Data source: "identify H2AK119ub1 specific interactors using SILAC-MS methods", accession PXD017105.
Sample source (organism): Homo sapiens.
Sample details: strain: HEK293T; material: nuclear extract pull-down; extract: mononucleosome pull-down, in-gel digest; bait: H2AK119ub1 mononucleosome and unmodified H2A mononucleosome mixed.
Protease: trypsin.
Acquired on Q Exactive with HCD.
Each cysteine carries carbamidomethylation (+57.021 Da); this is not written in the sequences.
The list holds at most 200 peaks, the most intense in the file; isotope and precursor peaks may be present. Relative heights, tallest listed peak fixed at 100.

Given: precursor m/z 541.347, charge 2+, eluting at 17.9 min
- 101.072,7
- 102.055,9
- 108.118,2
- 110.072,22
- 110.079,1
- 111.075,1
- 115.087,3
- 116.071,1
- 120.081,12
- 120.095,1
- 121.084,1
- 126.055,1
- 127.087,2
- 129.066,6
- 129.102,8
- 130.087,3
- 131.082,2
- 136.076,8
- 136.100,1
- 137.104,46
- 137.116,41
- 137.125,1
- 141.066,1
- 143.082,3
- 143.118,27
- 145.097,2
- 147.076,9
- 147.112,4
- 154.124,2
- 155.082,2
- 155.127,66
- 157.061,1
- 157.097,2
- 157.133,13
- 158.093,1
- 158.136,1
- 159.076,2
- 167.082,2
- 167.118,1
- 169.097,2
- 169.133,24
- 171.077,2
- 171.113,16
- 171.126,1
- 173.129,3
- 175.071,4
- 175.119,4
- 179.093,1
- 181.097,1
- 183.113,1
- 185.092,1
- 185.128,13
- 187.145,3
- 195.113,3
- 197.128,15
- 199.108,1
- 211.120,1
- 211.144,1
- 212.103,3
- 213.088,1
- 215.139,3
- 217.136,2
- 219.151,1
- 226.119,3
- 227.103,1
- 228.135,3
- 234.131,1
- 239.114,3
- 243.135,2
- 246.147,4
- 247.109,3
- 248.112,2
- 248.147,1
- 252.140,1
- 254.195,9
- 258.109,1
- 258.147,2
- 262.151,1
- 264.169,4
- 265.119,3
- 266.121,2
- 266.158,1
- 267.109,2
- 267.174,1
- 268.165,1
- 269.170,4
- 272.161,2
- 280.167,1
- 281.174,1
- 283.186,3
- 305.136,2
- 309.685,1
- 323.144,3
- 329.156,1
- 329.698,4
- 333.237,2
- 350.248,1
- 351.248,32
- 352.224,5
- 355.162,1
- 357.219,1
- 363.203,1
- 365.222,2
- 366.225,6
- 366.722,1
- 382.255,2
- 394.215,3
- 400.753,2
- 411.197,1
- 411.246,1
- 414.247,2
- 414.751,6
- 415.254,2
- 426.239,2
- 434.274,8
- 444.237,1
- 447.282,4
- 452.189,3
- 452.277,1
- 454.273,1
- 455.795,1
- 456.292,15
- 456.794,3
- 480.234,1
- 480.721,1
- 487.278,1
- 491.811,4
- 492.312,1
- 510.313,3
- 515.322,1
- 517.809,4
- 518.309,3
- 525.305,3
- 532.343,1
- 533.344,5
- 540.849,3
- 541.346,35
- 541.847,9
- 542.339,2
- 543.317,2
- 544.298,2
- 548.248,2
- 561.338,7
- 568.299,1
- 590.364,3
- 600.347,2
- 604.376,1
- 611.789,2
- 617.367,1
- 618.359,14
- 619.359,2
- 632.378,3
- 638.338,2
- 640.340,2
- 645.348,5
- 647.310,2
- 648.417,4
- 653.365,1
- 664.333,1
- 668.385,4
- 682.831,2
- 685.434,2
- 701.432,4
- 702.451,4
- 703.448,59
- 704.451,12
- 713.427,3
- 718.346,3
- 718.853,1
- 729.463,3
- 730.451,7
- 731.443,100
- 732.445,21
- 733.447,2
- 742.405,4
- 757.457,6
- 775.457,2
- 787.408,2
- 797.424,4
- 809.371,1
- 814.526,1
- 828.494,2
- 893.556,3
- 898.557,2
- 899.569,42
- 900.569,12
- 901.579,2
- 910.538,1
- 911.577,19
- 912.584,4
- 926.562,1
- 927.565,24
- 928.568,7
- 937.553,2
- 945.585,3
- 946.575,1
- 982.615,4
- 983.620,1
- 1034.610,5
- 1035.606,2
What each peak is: 731.443 b7, 155.127 y1, 703.448 a7, 899.569 a9, 137.116 y1-H2O, 541.346 p 2+, 351.248 y3, 143.118 a2, 169.133 int. PV-CO, 927.565 b9, 732.445 b7 M+1, 911.577 y8, 171.113 b2, 456.292 y8 2+, 197.128 int. PV, 618.359 b6, 704.451 a7 M+1, 900.569 a9 M+1, 254.195 y2, 541.847 p 2+ M+1, 434.274 b4, 561.338 int. PR(+10)PSI, 928.568 b9 M+1, 414.751 b8 2+, 366.225 b7 2+, 491.811 y9 2+, 648.417 y6, 912.584 y8 M+1, 982.615 y9, 264.169 int. PR(+10), 456.794 y8 2+ M+1, 713.427 b7-H2O, 590.364 a6, 619.359 b6 M+1, 333.237 y3-H2O, 828.494 b8, 733.447 b7 M+2, 415.254 b8 2+ M+1, 600.347 b6-H2O, 157.097 int. PS-CO, 167.082 int. PS-H2O, 169.097 int. AP, 901.579 a9 M+2, 268.165 b3, 532.343 p-H2O 2+, 492.312 y9 2+ M+1, 910.538 b9-NH3, 211.144 int. IP, 983.620 y9 M+1, 357.219 b7-H2O 2+, 309.685 b6 2+, 814.526 y7, 185.092 int. PS
Best match: VAPR(+10)PSIPVK(+8) 0.99
Calculated monoisotopic mass: 1080.6774 Da | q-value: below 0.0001 | Measured neutral mass: 1080.679 Da